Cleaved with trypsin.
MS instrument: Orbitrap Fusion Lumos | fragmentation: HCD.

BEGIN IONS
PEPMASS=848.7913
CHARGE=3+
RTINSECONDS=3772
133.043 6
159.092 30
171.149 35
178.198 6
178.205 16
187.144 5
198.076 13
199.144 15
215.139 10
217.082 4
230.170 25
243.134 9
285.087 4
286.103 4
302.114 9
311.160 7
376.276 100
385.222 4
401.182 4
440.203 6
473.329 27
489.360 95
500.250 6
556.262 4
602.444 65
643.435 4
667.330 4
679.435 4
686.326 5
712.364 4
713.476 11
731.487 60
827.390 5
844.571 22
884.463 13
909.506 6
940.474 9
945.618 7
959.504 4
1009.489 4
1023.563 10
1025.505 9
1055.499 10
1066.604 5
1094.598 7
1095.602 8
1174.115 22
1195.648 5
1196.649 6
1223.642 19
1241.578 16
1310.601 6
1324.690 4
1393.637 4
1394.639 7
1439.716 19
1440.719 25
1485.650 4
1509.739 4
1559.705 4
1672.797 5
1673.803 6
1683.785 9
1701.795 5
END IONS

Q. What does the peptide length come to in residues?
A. Peptide length = 19 residues.

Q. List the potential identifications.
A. VVWDLDRPLETDC(cam)TLELLK(tmt)
Conf.: confident

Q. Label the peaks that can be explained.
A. immonium C(cam) at 133.043, immonium W at 159.092, a2 at 171.149, int. TL-CO at 187.144, b2 at 199.144, int. TL at 215.139, int. TD at 217.082, intact tag at 230.170, int. LE at 243.134, int. WD at 302.114, y1 at 376.276, b3 at 385.222, int. VWD at 401.182, y2 at 489.360, b4 at 500.250, int. PLETD at 556.262, y3 at 602.444, y4-H2O at 713.476, y4 at 731.487, y5 at 844.571, b7 at 884.463, y6 at 945.618, a9 at 1066.604, b9 at 1094.598, b9+i at 1095.602, a10 at 1195.648, a10+i at 1196.649, b10 at 1223.642, b11 at 1324.690, b12 at 1439.716, b12+i at 1440.719

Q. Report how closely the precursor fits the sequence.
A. Calculated m/z: 848.7909; error: +0.5 ppm.

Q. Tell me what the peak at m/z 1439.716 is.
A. The peak at m/z 1439.716 comes from b12, that is, the first 12 residues (VVWDLDRPLETD), charge 1+.

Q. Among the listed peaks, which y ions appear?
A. y1, y2, y3, y4, y5 and y6.